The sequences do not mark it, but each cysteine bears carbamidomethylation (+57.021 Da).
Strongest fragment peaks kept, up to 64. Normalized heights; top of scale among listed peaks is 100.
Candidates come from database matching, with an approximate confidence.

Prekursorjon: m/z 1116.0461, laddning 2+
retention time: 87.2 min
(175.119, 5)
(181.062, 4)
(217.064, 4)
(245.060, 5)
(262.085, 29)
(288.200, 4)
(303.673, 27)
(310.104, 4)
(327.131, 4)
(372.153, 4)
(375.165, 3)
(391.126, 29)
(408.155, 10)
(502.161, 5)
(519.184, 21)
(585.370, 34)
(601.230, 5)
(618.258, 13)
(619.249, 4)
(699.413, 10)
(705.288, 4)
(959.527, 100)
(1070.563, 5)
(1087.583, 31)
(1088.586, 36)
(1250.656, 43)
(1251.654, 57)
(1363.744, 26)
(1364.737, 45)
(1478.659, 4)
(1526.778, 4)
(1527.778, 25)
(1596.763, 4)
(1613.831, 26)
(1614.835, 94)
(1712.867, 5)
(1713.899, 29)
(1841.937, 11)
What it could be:
1. M[+15.9949]NEQVSYLYQPYNPSILR (almost certain)
Calculated monoisotopic mass: 2230.0729 Da
Precursor error: +2.1 ppm
Explained intensity: 66%
Bonds covered: 13 of 17
Species: Streptococcus mutans
Neutral mass: 2230.078 Da
Order not fixed by the main ion series: M1-N2, P11-Y12, P14-I16
Marked peaks:
y1+: 175.119
b2-NH3+: 245.060
b2+: 262.085
y2+: 288.200
b3-CH4SO+: 327.131
internal NEQ: 372.153
internal PYN: 375.165
b3+: 391.126
b4-NH3+: 502.161
b4+: 519.184
y5+: 585.370
b5-NH3+: 601.230
b5+: 618.258
y6+: 699.413
b6+: 705.288
y8+: 959.527
y9-NH3+: 1070.563
y9+: 1087.583
y9+ M+1: 1088.586
y10+: 1250.656
y10+ M+1: 1251.654
y11+: 1363.744
y12+: 1526.778
y13+: 1613.831
y14+: 1712.867

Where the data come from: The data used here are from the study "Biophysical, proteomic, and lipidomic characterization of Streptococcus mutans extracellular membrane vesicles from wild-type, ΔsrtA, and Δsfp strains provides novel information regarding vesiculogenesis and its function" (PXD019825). The biological material was derived from Streptococcus mutans serotype C. Cleaved with trypsin. Acquisition instrument: Q Exactive HF.